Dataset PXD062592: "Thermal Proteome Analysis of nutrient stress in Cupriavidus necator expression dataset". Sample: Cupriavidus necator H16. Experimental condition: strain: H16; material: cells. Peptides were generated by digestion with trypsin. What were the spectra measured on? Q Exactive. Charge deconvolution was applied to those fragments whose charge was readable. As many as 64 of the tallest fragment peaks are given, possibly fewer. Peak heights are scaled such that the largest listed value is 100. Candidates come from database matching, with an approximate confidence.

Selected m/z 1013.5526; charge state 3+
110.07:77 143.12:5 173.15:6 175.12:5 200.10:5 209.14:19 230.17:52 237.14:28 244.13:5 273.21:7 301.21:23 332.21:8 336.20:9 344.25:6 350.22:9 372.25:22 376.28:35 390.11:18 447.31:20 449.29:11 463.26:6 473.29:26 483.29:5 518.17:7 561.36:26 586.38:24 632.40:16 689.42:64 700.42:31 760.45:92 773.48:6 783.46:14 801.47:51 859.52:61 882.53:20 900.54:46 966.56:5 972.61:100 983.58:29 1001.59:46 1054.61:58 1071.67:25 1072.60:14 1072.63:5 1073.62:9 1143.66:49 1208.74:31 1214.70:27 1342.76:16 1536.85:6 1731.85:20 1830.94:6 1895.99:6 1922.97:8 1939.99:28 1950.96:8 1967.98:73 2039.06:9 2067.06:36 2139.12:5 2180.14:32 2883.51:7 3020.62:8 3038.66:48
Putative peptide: (tmt)-AATLNTVTAAAQC(cam)GGDVHVLVAGANAK(tmt)
How sure: 99%
Next best: n/a
Error: -0.8 ppm; Share of listed intensity explained: 94%; Bond coverage: 23 of 26; From protein: Electron transfer flavoprotein subunit alpha (fixB, Q0KDF9); Residues: 16-42; Stretches of unproven order: C13-D16
Annotated peaks:
- immonium H, 110.07
- internal-AQ, 200.10
- internal-VH-CO, 209.14
- intact tag, 230.17
- internal-VH, 237.14
- internal-TAA, 244.13
- a1+, 273.21
- b1+, 301.21
- internal-VHV, 336.20
- a2+, 344.25
- internal-HVL, 350.22
- b2+, 372.25
- y1+, 376.28
- internal-C(cam)GGD, 390.11
- y2+, 447.31
- internal-VHVL, 449.29
- b3+, 473.29
- y3+, 561.36
- b4+, 586.38
- y4+, 632.40
- y5+, 689.42
- b5+, 700.42
- y6+, 760.45
- a6+, 773.48
- b6-H2O+, 783.46
- b6+, 801.47
- y7+, 859.52
- b7-H2O+, 882.53
- b7+, 900.54
- y8+, 972.61
- b8-H2O+, 983.58
- b8+, 1001.59
- b9-H2O+, 1054.61
- y9+, 1071.67
- b9+, 1072.63
- b10+, 1143.66
- y10+, 1208.74
- b11+, 1214.70
- b12+, 1342.76
- b16+, 1731.85
- b17+, 1830.94
- y17+, 1895.99
- a18+, 1939.99
- b18-NH3+, 1950.96
- b18+, 1967.98
- a19+, 2039.06
- b19+, 2067.06
- y20+, 2139.12
- b20+, 2180.14
- precursor+, 3038.66